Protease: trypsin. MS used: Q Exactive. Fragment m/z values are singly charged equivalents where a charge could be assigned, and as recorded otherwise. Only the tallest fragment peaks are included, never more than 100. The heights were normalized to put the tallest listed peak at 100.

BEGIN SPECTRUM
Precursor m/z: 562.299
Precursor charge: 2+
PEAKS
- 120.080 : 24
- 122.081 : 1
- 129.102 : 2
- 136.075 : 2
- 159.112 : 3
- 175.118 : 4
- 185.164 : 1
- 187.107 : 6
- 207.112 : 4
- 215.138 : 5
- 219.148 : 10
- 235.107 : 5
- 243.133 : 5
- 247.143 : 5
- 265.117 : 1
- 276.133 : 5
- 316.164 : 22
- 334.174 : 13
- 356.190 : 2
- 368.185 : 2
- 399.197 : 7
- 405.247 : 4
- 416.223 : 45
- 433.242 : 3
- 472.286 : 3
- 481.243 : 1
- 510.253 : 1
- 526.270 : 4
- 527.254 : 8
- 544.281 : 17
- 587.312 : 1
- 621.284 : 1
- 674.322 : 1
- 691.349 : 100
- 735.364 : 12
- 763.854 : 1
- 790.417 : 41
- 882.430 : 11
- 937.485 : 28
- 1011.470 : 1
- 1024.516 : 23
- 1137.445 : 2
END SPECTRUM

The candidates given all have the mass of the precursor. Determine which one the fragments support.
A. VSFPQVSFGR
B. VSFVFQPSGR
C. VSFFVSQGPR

Choice B, VSFVFQPSGR.

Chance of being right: 0.99
Assignments: 691.349 y6+, 416.223 y4+, 790.417 y7+, 937.485 y8+, 120.080 imm. F, 1024.516 y9+, 316.164 b3-H2O+, 544.281 y5+, 334.174 b3+, 219.148 int(FV-CO), 527.254 y5-NH3+, 399.197 y4-NH3+, 187.107 b2+, 235.107 int(SF), 247.143 int(FV), 276.133 int(FQ), 207.112 int(SF-CO), 405.247 a4+, 175.118 y1+, 526.270 y5-H2O+, 159.112 a2+, 433.242 b4+, 481.243 int(SFVF), 674.322 y6-NH3+